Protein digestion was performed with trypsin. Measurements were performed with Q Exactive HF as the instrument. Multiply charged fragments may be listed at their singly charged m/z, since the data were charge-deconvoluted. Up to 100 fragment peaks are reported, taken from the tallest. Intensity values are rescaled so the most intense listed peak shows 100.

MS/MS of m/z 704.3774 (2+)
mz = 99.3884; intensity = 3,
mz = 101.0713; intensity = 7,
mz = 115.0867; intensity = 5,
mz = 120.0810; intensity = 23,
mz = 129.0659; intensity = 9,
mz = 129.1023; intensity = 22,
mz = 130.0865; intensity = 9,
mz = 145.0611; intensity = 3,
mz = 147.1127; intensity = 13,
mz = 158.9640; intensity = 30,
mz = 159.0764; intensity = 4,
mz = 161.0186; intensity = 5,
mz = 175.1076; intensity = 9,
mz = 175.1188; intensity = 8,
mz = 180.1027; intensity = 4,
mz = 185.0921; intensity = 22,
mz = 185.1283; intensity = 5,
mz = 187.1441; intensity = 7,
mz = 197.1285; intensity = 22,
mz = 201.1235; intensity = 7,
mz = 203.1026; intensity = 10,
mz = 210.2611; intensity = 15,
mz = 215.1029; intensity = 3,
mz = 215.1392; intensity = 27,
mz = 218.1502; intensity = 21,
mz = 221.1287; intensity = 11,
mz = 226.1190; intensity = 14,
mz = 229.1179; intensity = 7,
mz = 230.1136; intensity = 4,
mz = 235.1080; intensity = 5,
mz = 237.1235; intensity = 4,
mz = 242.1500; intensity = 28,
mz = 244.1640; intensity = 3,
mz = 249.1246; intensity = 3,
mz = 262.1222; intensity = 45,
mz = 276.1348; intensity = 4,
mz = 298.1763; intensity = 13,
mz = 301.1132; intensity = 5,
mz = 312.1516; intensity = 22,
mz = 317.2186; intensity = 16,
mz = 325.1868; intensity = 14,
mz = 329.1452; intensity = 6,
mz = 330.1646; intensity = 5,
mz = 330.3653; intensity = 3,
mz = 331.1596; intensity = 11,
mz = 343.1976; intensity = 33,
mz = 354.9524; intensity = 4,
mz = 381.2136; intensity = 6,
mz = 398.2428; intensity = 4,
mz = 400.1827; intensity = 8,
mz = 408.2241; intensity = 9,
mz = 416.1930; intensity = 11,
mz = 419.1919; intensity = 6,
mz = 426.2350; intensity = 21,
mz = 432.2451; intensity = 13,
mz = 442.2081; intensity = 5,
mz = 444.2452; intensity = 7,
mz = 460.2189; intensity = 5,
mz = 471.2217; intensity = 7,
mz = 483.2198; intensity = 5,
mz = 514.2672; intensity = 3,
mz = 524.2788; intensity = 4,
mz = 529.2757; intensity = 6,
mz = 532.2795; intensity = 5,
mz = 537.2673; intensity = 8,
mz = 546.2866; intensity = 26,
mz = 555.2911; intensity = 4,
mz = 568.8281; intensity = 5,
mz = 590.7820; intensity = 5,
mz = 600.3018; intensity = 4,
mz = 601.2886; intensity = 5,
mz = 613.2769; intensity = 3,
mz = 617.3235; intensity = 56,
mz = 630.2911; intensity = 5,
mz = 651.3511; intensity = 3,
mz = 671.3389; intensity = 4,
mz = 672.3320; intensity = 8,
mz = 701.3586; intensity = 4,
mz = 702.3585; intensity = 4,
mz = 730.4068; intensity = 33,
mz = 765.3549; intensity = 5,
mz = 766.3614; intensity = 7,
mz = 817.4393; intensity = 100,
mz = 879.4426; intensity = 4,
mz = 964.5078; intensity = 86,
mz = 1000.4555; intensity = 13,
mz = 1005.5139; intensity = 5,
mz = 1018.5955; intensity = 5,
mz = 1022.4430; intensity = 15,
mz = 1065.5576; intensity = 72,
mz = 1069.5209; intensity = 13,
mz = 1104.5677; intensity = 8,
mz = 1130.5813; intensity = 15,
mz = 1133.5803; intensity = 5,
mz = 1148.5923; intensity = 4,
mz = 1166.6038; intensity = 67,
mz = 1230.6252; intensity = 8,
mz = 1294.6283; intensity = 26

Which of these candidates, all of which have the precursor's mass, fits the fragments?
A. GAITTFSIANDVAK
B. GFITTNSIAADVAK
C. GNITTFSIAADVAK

Selected: A, GAITTFSIANDVAK. Totals of matched b and y ions: 15 for A, 4 for B and 4 for C.

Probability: 99%
Identified fragments: 147.1127: y1 | 218.1502: y2 | 317.2186: y3 | 432.2451: y4 | 546.2866: y5 | 617.3235: y6 | 730.4068: y7 | 817.4393: y8 | 964.5078: y9 | 1065.5576: y10 | 1166.6038: y11 | 129.0659: b2 | 242.1500: b3 | 343.1976: b4 | 444.2452: b5 | 129.1023: y1-H2O | 130.0865: y1-NH3 | 201.1235: y2-NH3 | 600.3018: y6-NH3 | 524.2788: y10-H2O²⁺ | 1148.5923: y11-H2O | 325.1868: b4-H2O | 426.2350: b5-H2O | 101.0713: a2 | 175.1076: internal TT-CO | 185.0921: internal TT-H2O | 185.1283: internal AI | 187.1441: internal IT-CO | 197.1285: internal IT-H2O | 203.1026: internal TT | 215.1029: internal DV | 215.1392: internal IT | 221.1287: internal TF-CO | 235.1080: internal FS | 249.1246: internal TF | 301.1132: internal AND | 329.1452: internal NDV | 400.1827: internal ANDV | 120.0810: imm(F)